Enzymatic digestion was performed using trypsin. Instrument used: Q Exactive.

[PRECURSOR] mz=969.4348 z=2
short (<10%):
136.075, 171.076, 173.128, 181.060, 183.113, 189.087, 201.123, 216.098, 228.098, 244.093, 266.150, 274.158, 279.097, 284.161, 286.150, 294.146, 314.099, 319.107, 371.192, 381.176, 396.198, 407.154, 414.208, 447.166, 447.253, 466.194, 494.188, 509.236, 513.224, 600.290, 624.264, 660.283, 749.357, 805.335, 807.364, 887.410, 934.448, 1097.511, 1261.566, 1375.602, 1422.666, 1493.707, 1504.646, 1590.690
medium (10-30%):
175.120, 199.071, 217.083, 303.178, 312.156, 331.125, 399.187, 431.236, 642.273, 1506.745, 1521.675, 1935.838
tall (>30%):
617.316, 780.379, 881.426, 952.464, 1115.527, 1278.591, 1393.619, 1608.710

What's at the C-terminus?
R = arginine.

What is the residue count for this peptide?
Number of residues: 15.

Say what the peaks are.
y1 = 175.120 | y2 = 303.178 | y3 = 431.236 | y4 = 617.316 | y5 = 780.379 | y6 = 881.426 | y7 = 952.464 | y8 = 1115.527 | y9 = 1278.591 | y10 = 1393.619 | y11 = 1521.675 | y12 = 1608.710 | b2 = 217.083 | b6 = 660.283 | y2-NH3 = 286.150 | y3-NH3 = 414.208 | y4-NH3 = 600.290 | y7-H2O = 934.448 | y8-H2O = 1097.511 | y9-NH3 = 1261.566 | y10-H2O = 1375.602 | y11-NH3 = 1504.646 | y12-H2O = 1590.690 | b2-H2O = 199.071 | b3-H2O = 312.156 | b4-H2O = 399.187 | b6-H2O = 642.273 | b7-H2O = 805.335 | a2 = 189.087 | internal SL-CO = 173.128 | internal SL-H2O = 183.113 | internal SL = 201.123 | internal SQ = 216.098 | internal QD = 244.093 | internal DY = 279.097 | internal SQD = 331.125 | internal QDY = 407.154 | internal SQDY = 494.188 | immonium Y = 136.075

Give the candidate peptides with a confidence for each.
ESLSQDYYATYWQQR
Reliability: secure, 99%
Also possible: none found

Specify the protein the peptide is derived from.
Gamma-tubulin complex component (LOC112286005, A0A2K1K833, Physcomitrium patens), residues 464 to 478 (shared; other genes: 1).

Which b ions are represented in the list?
b2 and b6.